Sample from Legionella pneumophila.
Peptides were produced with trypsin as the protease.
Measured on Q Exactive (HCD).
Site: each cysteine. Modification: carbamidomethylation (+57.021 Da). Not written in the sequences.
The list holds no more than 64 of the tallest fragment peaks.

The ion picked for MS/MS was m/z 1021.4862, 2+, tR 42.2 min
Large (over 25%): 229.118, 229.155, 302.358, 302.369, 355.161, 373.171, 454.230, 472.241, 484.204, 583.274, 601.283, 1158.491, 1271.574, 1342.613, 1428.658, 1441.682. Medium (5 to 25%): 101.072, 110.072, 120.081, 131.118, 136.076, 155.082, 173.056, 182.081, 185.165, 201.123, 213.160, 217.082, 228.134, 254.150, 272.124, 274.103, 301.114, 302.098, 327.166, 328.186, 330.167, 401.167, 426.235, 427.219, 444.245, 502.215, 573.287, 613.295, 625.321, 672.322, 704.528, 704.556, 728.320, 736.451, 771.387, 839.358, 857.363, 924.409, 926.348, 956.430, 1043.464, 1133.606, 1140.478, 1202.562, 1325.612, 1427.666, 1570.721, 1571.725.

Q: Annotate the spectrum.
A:
- y6, 613.30
- y7, 728.32
- y8, 857.36
- y9, 956.43
- y10, 1043.46
- y11, 1158.49
- y12, 1271.57
- y13, 1342.61
- y14, 1441.68
- y15, 1570.72
- b3, 272.12
- b4, 373.17
- b5, 472.24
- b6, 601.28
- b8, 771.39
- y8-18, 839.36
- y11-18, 1140.48
- b4-18, 355.16
- b5-18, 454.23
- b6-18, 583.27
- a5, 444.25
- a6, 573.29
- int GD, 173.06
- int TV, 201.12
- int DT, 217.08
- int VE, 229.12
- int GDT, 274.10
- int EDG, 302.10
- int VEV, 328.19
- int TVE, 330.17
- int VEDG, 401.17
- imm(H), 110.07
- y15 M+1, 1571.73

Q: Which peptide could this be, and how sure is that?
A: VGDTVEVALDSVEDGHGETL
Assignment confidence: 99%

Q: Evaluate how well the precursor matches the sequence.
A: The m/z calculates to 1021.4817, so the error is +4.4 ppm.

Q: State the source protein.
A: 30S ribosomal protein S1 (rpsA, A0A0C9PEH3), residues 64 to 83; the same sequence is also encoded elsewhere (other genes: 1).